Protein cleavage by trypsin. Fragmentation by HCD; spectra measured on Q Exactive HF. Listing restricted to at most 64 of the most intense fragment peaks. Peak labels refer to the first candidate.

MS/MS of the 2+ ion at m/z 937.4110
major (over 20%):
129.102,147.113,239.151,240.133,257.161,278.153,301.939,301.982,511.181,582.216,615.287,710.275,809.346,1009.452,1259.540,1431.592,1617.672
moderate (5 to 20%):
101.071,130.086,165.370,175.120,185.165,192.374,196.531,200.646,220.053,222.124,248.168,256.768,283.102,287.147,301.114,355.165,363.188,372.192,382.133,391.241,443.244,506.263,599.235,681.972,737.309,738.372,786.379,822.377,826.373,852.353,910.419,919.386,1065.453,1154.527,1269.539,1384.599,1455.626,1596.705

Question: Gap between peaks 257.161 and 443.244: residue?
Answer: Observed difference: 186.083. Matching residue: tryptophan (W). Residue mass: 186.079.

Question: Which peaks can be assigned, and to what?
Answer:
147.113 y1 +K
278.153 y2 +M
391.241 y3 +L
506.263 y4 +D
1009.452 y9
1259.540 y11 +SY
1431.592 y13 +GD
1617.672 y14 +W
809.346 y14^2
257.161 b2 +KQ
443.244 b3 +W
615.287 b5 +GD
1065.453 b9
129.102 y1-H2O
130.086 y1-NH3
239.151 b2-H2O
240.133 b2-NH3
919.386 b8-NH3
101.071 immonium Q

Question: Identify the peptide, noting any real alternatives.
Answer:
#1 KQWGDSYAETSDDLMK (confidence 90%)

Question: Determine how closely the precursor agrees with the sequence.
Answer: The computed m/z is 937.4173; the error is therefore -6.7 ppm.

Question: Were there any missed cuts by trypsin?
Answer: 1 missed: after K1.

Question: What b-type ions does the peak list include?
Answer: b2, b3, b5 and b9.

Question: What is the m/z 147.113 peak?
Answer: m/z 147.113, ion y1, the last residue (K), charge 1+.